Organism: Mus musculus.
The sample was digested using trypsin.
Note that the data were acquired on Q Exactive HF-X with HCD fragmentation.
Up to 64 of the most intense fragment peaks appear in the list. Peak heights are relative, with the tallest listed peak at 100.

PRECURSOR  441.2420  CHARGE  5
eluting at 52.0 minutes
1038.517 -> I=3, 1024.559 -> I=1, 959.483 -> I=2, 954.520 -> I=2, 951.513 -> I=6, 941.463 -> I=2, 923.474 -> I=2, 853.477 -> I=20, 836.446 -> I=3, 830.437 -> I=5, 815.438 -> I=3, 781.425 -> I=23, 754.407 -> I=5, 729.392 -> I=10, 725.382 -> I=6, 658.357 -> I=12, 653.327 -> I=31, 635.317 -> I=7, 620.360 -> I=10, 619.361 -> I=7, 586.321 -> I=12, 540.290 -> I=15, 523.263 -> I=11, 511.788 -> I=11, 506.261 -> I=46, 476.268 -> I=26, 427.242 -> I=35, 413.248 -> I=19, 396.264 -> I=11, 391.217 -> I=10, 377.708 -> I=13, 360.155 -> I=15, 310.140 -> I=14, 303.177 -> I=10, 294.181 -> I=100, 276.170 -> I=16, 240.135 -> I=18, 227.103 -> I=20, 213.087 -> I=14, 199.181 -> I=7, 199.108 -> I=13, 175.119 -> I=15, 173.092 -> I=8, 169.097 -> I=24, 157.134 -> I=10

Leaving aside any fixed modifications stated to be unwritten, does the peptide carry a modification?
No modifications to list.

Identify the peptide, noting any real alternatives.
1. KEAEKPAVPETAGIKFPDFK 0.99

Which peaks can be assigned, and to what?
[(294.181, "y2"), (506.261, "y4"), (427.242, "b8^2+"), (653.327, "y5"), (476.268, "y8^2+"), (169.097, "int. PA"), (781.425, "y6"), (227.103, "int. PE"), (853.477, "b8"), (240.135, "b2-H2O"), (276.170, "y2-H2O"), (540.290, "b10^2+"), (360.155, "int. FPD"), (213.087, "int. PD"), (199.108, "int. PE-CO"), (377.708, "b7^2+"), (586.321, "b5"), (511.788, "y9^2+"), (391.217, "y6^2+"), (173.092, "int. TA"), (635.317, "y5-H2O"), (754.407, "b7"), (836.446, "b8-NH3")]